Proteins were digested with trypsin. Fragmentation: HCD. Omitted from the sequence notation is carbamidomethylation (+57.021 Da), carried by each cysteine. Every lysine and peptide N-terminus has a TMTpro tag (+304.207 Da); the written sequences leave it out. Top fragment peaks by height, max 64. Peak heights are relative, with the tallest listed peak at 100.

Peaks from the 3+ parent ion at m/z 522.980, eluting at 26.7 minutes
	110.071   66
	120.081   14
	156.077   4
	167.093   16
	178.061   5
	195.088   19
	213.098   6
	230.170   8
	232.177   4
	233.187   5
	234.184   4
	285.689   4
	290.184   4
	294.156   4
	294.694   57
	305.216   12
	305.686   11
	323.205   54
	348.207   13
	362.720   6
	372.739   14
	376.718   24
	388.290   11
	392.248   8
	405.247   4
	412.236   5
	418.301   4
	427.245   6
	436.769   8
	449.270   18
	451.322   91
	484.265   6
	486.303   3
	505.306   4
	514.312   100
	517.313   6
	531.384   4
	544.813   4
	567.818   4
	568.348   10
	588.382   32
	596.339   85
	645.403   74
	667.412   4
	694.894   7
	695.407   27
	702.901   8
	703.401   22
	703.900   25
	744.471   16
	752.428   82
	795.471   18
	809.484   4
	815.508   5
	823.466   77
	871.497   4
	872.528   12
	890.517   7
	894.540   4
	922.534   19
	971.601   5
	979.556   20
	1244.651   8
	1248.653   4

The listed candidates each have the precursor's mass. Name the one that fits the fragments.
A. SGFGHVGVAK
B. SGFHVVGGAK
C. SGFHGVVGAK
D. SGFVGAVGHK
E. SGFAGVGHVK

The peptide is SGFVGAVGHK (D). A count of matched b and y ions gives 6 for A, 6 for B, 6 for C, 20 for D and 9 for E.

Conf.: confident, 99%
Annotated peaks: {"immonium H": 110.071, "immonium F": 120.081, "int. GH-CO": 167.093, "int. GH": 195.088, "int. VGH": 294.156, "y2^2": 294.694, "cleaved tag": 305.216, "y3^2": 323.205, "y4^2": 372.739, "b1": 392.248, "y6^2": 436.769, "b2": 449.270, "y1": 451.322, "y7^2": 486.303, "a3": 568.348, "y2": 588.382, "b3": 596.339, "y3": 645.403, "a4": 667.412, "b4": 695.407, "y4": 744.471, "b5": 752.428, "a6": 795.471, "y5": 815.508, "b6": 823.466, "y6": 872.528, "a7": 894.540, "b7": 922.534, "y7": 971.601, "b8": 979.556}